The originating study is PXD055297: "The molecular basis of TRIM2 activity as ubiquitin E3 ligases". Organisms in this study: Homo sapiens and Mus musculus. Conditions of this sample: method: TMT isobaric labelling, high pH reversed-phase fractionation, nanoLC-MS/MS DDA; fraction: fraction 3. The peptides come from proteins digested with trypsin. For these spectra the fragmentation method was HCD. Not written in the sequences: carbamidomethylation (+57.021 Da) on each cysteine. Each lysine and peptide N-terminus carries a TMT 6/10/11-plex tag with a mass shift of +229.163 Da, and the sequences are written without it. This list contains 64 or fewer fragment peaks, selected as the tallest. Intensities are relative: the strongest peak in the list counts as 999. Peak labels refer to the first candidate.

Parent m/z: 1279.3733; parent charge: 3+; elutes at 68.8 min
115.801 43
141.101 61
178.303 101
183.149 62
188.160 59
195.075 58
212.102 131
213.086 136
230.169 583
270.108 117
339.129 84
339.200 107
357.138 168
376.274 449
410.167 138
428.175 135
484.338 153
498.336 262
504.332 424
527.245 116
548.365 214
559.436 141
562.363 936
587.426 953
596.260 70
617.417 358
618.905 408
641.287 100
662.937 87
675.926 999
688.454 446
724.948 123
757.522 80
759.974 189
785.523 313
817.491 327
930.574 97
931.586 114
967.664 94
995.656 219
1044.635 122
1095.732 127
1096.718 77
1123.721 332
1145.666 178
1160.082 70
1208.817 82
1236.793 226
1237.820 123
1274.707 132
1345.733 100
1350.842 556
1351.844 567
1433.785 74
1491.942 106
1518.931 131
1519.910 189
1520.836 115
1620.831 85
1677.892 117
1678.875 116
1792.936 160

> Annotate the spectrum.
y1: 376.274
y2: 504.332
y3: 617.417
y4: 688.454
y5: 817.491
y6: 930.574
y8: 1145.666
y9: 1274.707
y10: 1345.733
y14: 1677.892
b1: 587.426
b3: 785.523
b5: 995.656
b5++: 498.336
b6: 1123.721
b6++: 562.363
b7: 1236.793
b7++: 618.905
b8: 1350.842
b8++: 675.926
b10: 1518.931
b10++: 759.974
a1: 559.436
a3: 757.522
a5: 967.664
internal NP: 212.102
internal PD: 213.086
internal PDG: 270.108
internal PIQ: 339.200
internal PDGS: 357.138
internal PDGSA: 428.175
internal PDGSAV: 527.245
intact tag: 230.169
b8 isotope: 1351.844

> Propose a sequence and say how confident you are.
#1 KPTPIQLNPAPDGSAVNGTSSAETNLEALQK | confident

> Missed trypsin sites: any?
No missed sites.

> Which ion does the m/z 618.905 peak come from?
That peak, m/z 618.905, is b7++: the first 7 residues (KPTPIQL), charge 2+.